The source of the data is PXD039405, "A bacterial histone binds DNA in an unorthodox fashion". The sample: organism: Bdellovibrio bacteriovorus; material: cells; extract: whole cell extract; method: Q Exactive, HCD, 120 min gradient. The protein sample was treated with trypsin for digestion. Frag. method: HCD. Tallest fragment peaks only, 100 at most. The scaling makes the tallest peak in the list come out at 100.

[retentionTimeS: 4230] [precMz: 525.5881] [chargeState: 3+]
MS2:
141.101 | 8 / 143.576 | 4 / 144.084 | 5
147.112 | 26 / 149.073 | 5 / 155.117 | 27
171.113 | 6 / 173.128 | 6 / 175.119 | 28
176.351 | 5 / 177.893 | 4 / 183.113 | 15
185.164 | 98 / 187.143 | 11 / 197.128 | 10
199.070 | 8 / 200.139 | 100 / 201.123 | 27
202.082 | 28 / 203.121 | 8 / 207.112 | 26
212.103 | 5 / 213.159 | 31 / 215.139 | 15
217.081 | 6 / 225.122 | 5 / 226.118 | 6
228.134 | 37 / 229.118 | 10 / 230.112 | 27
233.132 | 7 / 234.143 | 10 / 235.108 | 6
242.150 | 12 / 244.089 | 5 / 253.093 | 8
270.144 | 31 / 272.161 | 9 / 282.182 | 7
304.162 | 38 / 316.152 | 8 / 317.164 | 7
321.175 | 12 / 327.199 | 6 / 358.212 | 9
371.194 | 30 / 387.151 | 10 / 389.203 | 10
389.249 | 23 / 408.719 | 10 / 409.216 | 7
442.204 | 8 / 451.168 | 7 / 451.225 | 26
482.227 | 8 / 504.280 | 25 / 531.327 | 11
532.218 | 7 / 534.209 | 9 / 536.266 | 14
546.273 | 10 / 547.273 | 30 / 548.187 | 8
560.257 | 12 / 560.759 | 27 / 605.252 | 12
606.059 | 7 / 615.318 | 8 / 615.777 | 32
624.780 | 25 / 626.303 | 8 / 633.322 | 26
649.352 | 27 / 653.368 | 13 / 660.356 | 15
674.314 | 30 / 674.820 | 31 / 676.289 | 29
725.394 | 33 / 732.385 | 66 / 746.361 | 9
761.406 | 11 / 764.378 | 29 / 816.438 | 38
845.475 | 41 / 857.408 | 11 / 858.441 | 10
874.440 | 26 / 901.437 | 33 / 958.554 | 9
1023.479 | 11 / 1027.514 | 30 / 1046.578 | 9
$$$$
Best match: NLVESMHDISQSSK - 0.99
Elemental formula: C64H107N19O25S; Calculated monoisotopic mass: 1573.7406 Da; Precursor error: +1.2 ppm; Backbone bonds with an ion: 11 of 13; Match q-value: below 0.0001; Protein: Chemotaxis protein (Bd0663, Q6MQ24); Taxon: Bdellovibrio bacteriovorus; Precursor neutral mass: 1573.742 Da
Peaks accounted for:
y1	147.11
y2	234.14
y3	321.18
y4 2+	225.12
y5	536.27
y6	649.35
y7	764.38
y8	901.44
y8 2+	451.23
y10 2+	560.26
y11 2+	624.78
b2	228.13
b3	327.20
b6	674.31
y7-H2O	746.36
y11-H2O 2+	615.78
a2	200.14
int. VES	316.15